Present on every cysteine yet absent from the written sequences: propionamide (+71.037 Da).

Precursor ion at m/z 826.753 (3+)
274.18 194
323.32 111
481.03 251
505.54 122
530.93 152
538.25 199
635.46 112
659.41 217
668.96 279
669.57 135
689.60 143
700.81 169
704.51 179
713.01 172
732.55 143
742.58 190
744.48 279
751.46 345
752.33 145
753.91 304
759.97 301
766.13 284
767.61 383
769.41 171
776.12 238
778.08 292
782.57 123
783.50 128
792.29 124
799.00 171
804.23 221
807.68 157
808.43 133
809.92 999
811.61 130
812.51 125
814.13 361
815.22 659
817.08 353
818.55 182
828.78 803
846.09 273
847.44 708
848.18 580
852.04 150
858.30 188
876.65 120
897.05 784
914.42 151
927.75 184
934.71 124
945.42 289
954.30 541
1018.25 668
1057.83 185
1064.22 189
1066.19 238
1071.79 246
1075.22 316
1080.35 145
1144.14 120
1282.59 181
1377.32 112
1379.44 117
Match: NSQNQNVYPATVSIGGITEEKTK
Match confidence: probable, 90%
Modifications: none | Monoisotopic mass: 2477.2398 Da | Explained intensity: 21% | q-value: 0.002 | Observed mass: 2477.237 Da
Fragment ions:
759.97	y21+++
766.13	y15++
847.44	y16++
897.05	y17++
954.30	y18++
1018.25	y19++
1075.22	y20++

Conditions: The biological material was derived from Eubacterium maltosivorans. Sample conditions: material: cells; time: late exponential phase. The proteins underwent trypsin digestion. The instrument was LTQ Orbitrap, and the fragmentation method was CID. Expect fragment mass errors of up to 0.5 m/z.